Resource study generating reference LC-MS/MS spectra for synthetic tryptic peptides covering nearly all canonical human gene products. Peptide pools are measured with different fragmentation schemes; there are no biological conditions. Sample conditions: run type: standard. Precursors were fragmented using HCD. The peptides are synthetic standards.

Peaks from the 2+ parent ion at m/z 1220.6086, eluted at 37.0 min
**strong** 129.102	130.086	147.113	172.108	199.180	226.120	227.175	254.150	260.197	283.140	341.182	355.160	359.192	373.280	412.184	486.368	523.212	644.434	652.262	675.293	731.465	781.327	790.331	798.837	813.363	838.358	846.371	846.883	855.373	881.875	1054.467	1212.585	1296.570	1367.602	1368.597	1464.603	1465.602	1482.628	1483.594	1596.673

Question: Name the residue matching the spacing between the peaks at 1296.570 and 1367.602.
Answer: Spacing 71.032 -> alanine (A), residue mass 71.037.

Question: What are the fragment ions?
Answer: 147.113: y1, 260.197: y2, 373.280: y3, 486.368: y4, 644.434: y6, 731.465: y7, 1054.467: b9, 1296.570: b11, 1367.602: b12, 1482.628: b13, 1596.673: b14, 798.837: b14++, 855.373: b15++, 129.102: y1-H2O, 130.086: y1-NH3, 523.212: b5-H2O, 652.262: b6-H2O, 675.293: b12-H2O++, 1464.603: b13-H2O, 1465.602: b13-NH3, 790.331: b14-NH3++, 846.371: b15-H2O++, 199.180: internal-LL-CO, 226.120: internal-PQ, 227.175: internal-LL, 283.140: internal-GPQ, 355.160: internal-PQE, 359.192: internal-LSGT, 412.184: internal-EGPQ, 1368.597: b12 isotope

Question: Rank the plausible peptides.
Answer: EEGPQENNRQNADNLSGTLLLK (confidence 99%)

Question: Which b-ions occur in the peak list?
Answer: b9, b11, b12, b13, b14 and b15.

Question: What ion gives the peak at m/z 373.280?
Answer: The peak at m/z 373.280 belongs to y3, i.e. the last 3 residues (LLK), charge 1+.

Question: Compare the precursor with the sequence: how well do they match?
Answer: Since the calculated m/z is 1220.6068, the error works out to +1.5 ppm.

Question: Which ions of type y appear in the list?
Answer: y1, y2, y3, y4, y6 and y7.